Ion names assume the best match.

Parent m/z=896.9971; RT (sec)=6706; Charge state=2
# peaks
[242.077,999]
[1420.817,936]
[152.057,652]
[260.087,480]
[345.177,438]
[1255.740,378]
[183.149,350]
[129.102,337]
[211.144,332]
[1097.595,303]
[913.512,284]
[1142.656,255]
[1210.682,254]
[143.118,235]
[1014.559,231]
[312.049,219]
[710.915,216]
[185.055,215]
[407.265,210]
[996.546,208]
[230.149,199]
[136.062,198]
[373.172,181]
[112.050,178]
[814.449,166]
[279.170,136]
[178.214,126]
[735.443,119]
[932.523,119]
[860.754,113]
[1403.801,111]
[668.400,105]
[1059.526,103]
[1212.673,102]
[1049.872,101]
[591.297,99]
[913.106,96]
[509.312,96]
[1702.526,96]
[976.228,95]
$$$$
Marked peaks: y2 +LF (279.17), y3 +K (407.27), y6 +QVT (735.44), y8 +NF (996.55), y9 +T (1097.60), y10 +L (1210.68), y12 +PL (1420.82), y12(2+) (710.92), b3 +DSG (260.09), b4 +I (373.17), b15(2+) (814.45), y12-17 (1403.80), b2-18 (185.06), b3-18 (242.08), a4 (345.18), IP-28 internal (183.15), IP internal (211.14), TK internal (230.15)
Peptide: DSGIPLLTNFQVTKLF
Estimated probability: 0.99
Modifications: none
Calculated mass: 1791.9771 Da
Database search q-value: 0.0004
Protein: Carbamoyl-phosphate synthase [ammonia], mitochondrial (CPS1, P31327)
Position in protein: 1458-1473
Neutral mass: 1791.980 Da
Order taken from the database: D1-G3, P5-L6, N9-F10, Q11-T13

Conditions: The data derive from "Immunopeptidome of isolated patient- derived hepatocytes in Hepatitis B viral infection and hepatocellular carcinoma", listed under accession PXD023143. Material from Homo sapiens was analysed. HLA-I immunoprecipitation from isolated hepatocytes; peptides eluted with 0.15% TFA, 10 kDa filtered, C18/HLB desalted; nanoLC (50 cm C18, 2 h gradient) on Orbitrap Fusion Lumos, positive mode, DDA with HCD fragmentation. Sample details: extract: HLA-I bound peptides (immunoprecipitation). There was no protease digestion in this experiment. Setup: Orbitrap Fusion Lumos, HCD.